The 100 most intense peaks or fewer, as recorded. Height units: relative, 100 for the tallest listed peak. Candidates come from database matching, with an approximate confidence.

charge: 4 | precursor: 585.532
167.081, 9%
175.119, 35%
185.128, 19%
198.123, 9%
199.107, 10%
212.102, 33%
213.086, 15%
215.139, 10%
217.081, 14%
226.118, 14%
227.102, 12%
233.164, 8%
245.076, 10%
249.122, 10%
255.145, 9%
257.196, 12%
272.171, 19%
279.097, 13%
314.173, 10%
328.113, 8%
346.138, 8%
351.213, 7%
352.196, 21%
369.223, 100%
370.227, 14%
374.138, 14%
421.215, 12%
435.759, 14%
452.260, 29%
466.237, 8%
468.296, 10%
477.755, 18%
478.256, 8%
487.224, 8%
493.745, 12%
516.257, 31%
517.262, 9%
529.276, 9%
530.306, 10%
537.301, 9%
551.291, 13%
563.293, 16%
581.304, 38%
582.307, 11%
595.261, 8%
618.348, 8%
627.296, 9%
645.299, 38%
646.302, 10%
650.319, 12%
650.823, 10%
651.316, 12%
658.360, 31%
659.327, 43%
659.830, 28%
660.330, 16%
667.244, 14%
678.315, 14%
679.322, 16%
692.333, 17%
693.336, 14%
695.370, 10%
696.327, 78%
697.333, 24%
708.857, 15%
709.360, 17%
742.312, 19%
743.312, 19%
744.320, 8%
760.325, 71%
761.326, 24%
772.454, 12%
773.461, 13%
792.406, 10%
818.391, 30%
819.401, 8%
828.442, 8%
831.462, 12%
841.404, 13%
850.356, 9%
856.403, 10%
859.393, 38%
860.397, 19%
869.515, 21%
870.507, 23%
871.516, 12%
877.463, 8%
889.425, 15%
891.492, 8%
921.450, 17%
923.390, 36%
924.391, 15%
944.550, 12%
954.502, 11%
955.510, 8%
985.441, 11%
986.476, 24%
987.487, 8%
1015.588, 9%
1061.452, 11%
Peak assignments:
y1	175.119
y2	272.171
y3	369.223
y4	516.257
y5	645.299
y6	760.325
y7	923.390
b2	257.196
b4	468.296
b7^2	421.215
b8	954.502
b8^2	477.755
b9^2	551.291
b11^2	659.327
b12^2	708.857
y2-NH3	255.145
y3-H2O	351.213
y3-NH3	352.196
y4-CH4SO	452.260
y5-CH4SO	581.304
y5-H2O	627.296
y6-CH4SO	696.327
y6-H2O	742.312
y7-CH4SO	859.393
b11-H2O^2	650.319
internal PEM(ox)	374.138
internal PEM(ox)L	487.224
y3 M+1	370.227
b8^2 M+1	478.256
y4 M+1	517.262
y5-CH4SO M+1	582.307
y5 M+1	646.302
b11-H2O^2 M+1	650.823
b11^2 M+1	659.830
b11^2 M+2	660.330
y6-CH4SO M+1	697.333
b12^2 M+1	709.360
y6 M+1	761.326
y7-CH4SO M+1	860.397
y7 M+1	924.391
b8 M+1	955.510
Proposed sequence: KKPNPEM(ox)LFTDVYDEM(ox)PPR
Estimated probability: 99%
Formula: C103H159N25O33S2; Share of listed intensity explained: 56%; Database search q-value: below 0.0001; Measured neutral mass: 2338.099 Da; Order not shown by the fragments: P3-N4, P5-M7, T10-D11

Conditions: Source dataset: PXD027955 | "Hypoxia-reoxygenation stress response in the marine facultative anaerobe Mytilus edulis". Taxonomy: Mytilus edulis. Recorded for this sample: material: digestive gland mitochondria; extract: phosphoprotein enrichment; treatment: normoxic control. The digest was prepared with trypsin. Spectrometer: Q Exactive.